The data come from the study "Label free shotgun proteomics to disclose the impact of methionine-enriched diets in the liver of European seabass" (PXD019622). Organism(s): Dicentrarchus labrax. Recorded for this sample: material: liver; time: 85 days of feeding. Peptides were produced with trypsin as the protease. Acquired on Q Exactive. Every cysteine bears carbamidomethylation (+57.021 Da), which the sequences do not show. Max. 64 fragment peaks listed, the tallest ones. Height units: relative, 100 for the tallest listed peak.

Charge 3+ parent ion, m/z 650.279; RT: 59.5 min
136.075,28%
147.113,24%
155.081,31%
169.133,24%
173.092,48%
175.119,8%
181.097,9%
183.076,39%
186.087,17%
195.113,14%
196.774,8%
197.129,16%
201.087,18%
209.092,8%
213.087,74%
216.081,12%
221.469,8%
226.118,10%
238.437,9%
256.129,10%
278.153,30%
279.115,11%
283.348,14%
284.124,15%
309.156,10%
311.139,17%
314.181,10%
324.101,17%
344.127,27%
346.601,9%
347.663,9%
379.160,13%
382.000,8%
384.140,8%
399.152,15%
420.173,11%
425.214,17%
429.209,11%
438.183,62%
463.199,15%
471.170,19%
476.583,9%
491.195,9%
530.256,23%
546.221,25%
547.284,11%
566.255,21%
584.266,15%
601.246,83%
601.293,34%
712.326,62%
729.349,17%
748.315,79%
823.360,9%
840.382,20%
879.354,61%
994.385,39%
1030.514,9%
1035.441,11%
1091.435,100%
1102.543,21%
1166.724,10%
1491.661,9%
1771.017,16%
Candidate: EATDKGQQPDMFYCMK
Estimated confidence: 0.99
Other candidates: none close
Calculated monoisotopic mass: 1947.8165 Da
Matched intensity: 68%
Bond coverage: 9 of 15
Source protein: alanine transaminase (gpt, A0A8C4HGV0)
Position in protein: 504-519
Taxon: Dicentrarchus labrax
Marked peaks: 136.08 [Y immonium] | 147.11 [y1] | 173.09 [a2] | 183.08 [b2-H2O] | 186.09 [GQ internal] | 201.09 [b2] | 213.09 [PD internal] | 226.12 [QP internal] | 278.15 [y2] | 279.12 [MF internal] | 284.12 [b3-H2O] | 311.14 [FY internal] | 314.18 [KGQ internal] | 324.10 [YC internal] | 344.13 [PDM internal] | 399.15 [b4-H2O] | 420.17 [y3-H2O] | 429.21 [DKGQ internal] | 438.18 [y3] | 471.17 [FYC internal] | 491.20 [PDMF internal] | 546.22 [y8^2] | 584.27 [b6-H2O] | 601.25 [y4] | 712.33 [b7-H2O] | 748.32 [y5] | 840.38 [b8-H2O] | 879.35 [y6] | 994.39 [y7] | 1091.44 [y8]